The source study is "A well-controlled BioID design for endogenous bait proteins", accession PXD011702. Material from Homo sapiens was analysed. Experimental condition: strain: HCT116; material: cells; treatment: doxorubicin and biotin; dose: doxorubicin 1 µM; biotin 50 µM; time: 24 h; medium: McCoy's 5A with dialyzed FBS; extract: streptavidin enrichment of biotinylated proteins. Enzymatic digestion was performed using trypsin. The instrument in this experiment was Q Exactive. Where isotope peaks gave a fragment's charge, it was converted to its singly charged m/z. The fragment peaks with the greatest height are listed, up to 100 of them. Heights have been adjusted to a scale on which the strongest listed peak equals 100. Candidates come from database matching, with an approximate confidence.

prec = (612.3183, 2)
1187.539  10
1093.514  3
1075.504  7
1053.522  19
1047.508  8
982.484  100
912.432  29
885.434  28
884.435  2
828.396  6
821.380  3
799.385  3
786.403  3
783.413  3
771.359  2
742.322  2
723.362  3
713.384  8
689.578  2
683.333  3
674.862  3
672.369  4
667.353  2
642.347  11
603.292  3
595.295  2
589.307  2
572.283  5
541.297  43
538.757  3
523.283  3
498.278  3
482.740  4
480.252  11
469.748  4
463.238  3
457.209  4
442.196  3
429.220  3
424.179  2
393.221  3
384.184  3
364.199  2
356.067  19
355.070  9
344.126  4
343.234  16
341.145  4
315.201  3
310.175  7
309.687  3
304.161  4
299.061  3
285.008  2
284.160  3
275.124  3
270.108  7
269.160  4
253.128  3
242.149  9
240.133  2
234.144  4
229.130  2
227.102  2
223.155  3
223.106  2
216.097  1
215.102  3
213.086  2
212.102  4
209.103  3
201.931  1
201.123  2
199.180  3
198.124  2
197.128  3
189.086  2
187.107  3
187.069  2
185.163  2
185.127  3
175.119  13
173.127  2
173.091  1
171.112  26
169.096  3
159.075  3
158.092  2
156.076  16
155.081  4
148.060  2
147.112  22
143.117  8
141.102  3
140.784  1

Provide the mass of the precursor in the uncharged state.
Computed: 1222.622 Da. Method: (m/z − 1.00728) × 2.

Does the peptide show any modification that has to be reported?
No, there is none to report.

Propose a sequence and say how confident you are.
VAAPGDATPPAEK
Chance of being right: 99%
Lower-ranked matches: n/a

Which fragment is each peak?
141.10 [int(AP-CO)] | 143.12 [a2] | 147.11 [y1] | 155.08 [int(PG)] | 169.10 [int(AP)] | 171.11 [b2] | 173.09 [int(AT)] | 240.13 [int(AAP)] | 242.15 [b3] | 270.11 [int(PGD)] | 341.15 [int(APGD)] | 482.74 [y10-H2O^2+] | 523.28 [y5-H2O] | 541.30 [y5] | 642.35 [y6] | 683.33 [b8] | 713.38 [y7] | 828.40 [y8] | 885.43 [y9] | 982.48 [y10] | 1053.52 [y11]

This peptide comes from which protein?
Serine/threonine-protein phosphatase 1 regulatory subunit 10 (PPP1R10, Q96QC0), residues 249 to 261.

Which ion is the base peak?
m/z 982.484 corresponds to y10, i.e. the last 10 residues (PGDATPPAEK), charge 1+.